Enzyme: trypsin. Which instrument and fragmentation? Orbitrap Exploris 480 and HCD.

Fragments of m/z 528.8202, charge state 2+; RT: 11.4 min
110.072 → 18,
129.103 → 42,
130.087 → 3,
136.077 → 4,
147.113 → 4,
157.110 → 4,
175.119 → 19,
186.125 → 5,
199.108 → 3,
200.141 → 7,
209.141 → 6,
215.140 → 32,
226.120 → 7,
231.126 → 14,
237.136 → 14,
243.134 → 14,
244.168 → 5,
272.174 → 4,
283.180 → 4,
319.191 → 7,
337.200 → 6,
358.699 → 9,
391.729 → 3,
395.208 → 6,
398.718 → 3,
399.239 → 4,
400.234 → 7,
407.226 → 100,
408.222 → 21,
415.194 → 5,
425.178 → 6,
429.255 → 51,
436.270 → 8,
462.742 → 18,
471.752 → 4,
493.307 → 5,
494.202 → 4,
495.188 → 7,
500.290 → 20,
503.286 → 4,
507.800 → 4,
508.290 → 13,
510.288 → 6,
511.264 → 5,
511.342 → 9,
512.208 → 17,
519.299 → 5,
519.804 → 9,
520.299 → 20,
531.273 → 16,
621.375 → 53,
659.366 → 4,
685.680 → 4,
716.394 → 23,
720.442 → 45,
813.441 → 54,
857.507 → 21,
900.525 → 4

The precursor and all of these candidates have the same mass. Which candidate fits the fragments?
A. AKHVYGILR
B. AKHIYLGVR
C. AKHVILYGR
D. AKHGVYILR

C
Tally of matched b and y ions: 9 for A, 7 for B, 11 for C and 7 for D.

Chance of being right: 99%
Fragment ions: y5 621.375 | y7^2 429.255 | y6 720.442 | y7 857.507 | precursor-17^2 520.299 | y1 175.119 | imm. H 110.072 | y4 508.290 | b4 436.270 | b3-18 319.191 | b2 200.141 | b3 337.200 | y3 395.208 | y8^2 493.307 | imm. Y 136.077 | y1-18 157.110